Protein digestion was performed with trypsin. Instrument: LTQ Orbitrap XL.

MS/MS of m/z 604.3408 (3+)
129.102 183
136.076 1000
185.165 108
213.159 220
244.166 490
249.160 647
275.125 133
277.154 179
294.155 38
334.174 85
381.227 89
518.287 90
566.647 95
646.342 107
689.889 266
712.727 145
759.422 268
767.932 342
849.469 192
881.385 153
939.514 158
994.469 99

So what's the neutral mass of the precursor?
By the relation M = (m/z − 1.00728) × 3, M is 1810.001 Da.

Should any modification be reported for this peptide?
No, none.

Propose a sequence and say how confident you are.
IYGVHAVQALLQHHPK
Assignment confidence: 0.99

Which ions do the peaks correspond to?
244.17: y2 +PK, 381.23: y3 +H, 518.29: y4 +H, 646.34: y5 +Q, 759.42: y6 +L, 689.89: y12(2+), 767.93: y14(2+) +GV, 849.47: y15(2+) +Y, 566.65: y15(3+), 277.15: b2 +IY, 334.17: b3 +G, 939.51: b9, 129.10: y1-H2O, 249.16: a2, 275.13: int(HH), 294.16: int(GVH), 136.08: imm Y